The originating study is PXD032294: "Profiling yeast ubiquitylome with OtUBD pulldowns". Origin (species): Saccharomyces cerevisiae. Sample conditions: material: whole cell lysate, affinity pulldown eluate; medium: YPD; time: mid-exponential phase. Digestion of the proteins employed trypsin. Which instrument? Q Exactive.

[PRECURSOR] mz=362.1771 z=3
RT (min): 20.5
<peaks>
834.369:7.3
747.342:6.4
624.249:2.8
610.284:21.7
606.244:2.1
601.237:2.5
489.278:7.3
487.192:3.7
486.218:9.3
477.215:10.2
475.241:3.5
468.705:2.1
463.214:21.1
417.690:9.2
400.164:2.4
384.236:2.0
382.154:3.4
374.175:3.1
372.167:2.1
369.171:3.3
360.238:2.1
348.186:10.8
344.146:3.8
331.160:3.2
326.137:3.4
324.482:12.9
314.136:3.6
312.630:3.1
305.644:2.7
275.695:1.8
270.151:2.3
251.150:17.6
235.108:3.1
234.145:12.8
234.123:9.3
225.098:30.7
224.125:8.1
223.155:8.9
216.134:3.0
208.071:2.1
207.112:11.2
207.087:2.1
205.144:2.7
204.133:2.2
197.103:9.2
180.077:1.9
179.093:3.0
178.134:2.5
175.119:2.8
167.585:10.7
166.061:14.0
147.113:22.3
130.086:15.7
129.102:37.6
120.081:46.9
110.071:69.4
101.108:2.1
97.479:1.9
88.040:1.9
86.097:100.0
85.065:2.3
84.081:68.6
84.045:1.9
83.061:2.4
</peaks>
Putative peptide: LHSHFDNSK
Match probability: 99%
PTMs: none
Calculated monoisotopic mass: 1083.5098 Da
Precursor mass error: -0.3 ppm
Share of listed intensity explained: 82%
Protein: Nucleoporin NUP133 (NUP133, P36161)
Residues: 51-59
Protein's organism: Saccharomyces cerevisiae
Residues the ladder does not order: none
Peak identities:
147.113: y1
234.145: y2
348.186: y3
463.214: y4
610.284: y5
305.644: y5 2+
747.342: y6
374.175: y6 2+
834.369: y7
417.690: y7 2+
486.218: y8 2+
324.482: y8 3+
251.150: b2
475.241: b4
369.171: b6 2+
129.102: y1-H2O
130.086: y1-NH3
216.134: y2-H2O
331.160: y3-NH3
477.215: y8-H2O 2+
223.155: a2
197.103: internal-HS-CO
207.087: internal-HS-H2O
225.098: internal-HS
372.167: internal-SHF
400.164: internal-HFD
487.192: internal-SHFD
84.081: immonium K-NH3
86.097: immonium L/I
88.040: immonium D
101.108: immonium K
110.071: immonium H
120.081: immonium F